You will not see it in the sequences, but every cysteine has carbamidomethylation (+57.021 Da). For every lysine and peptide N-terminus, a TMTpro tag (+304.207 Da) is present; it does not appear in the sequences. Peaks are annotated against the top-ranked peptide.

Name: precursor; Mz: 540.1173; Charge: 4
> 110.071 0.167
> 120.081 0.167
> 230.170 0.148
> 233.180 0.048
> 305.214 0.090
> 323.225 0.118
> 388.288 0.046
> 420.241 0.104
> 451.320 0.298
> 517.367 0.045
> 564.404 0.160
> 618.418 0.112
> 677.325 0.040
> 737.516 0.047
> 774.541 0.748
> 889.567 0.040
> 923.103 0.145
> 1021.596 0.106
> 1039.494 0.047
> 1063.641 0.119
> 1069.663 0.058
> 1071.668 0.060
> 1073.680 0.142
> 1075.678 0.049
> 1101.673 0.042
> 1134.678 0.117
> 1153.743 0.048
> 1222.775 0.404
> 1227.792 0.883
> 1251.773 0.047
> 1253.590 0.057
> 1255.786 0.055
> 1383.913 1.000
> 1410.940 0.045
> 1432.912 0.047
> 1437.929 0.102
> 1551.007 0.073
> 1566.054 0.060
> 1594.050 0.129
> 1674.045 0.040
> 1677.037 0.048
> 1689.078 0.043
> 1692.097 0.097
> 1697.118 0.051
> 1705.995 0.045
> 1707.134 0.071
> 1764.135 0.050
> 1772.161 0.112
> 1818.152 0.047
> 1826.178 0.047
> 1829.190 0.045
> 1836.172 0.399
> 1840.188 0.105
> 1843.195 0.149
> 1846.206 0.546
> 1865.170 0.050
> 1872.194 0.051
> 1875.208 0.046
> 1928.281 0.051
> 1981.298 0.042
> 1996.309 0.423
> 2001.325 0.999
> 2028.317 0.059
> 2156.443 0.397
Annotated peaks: y1 at 451.32, y2 at 564.40, y4 at 774.54, y5 at 889.57, b1 at 737.52, b4 at 1383.91, b6 at 1594.05, b7 at 1707.13, a6 at 1566.05, whole tag at 305.21
Top hit: KVKDPLIK
Estimated probability: 0.99
Chemical formula: C76[13C]28H181N15[15N]8O23
Calculated mass: 2156.4403 Da
Bond coverage: 5 of 7
Organism: Rattus norvegicus
Precursor neutral mass: 2156.440 Da

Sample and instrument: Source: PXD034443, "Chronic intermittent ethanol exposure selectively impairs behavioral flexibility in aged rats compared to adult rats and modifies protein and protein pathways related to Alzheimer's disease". Organism of origin: Rattus norvegicus. Experimental condition: material: hippocampus; time: young adult (8 weeks old at start); tmt mix: ethanol gavage and water gavage rats; fraction: 22. Protease used: trypsin. Spectrometer: Q Exactive HF.